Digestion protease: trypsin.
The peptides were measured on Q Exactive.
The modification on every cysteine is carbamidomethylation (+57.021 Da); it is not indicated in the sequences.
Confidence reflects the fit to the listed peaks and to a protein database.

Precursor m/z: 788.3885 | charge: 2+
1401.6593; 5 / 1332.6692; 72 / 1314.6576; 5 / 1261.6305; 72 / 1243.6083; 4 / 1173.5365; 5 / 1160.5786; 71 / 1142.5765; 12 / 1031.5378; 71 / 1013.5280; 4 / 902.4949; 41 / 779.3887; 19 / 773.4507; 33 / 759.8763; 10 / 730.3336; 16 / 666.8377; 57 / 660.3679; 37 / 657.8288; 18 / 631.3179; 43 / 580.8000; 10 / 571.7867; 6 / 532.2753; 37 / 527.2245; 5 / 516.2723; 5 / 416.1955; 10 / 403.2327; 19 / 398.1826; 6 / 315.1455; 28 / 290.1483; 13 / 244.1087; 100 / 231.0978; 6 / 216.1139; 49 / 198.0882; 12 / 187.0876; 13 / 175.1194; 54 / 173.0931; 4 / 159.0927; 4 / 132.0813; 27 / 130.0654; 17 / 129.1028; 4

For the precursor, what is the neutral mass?
The calculation (m/z − 1.00728) × 2 returns 1574.762 Da.

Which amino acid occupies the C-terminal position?
R, arginine.

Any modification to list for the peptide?
No modification to report.

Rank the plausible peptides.
- GWATEEELKEIDR | 99%

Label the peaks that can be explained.
159.0927: immonium W
173.0931: internal-AT
175.1194: y1
216.1139: a2
231.0978: internal-TE
244.1087: b2
290.1483: y2
315.1455: b3
398.1826: b4-H2O
403.2327: y3
416.1955: b4
516.2723: y8++
527.2245: b5-H2O
532.2753: y4
571.7867: y9-H2O++
580.8000: y9++
631.3179: y10++
657.8288: y11-H2O++
660.3679: y5
666.8377: y11++
759.8763: y12++
773.4507: y6
779.3887: prec-H2O++
902.4949: y7
1013.5280: y8-H2O
1031.5378: y8
1142.5765: y9-H2O
1160.5786: y9
1173.5365: b10
1243.6083: y10-H2O
1261.6305: y10
1314.6576: y11-H2O
1332.6692: y11
1401.6593: b12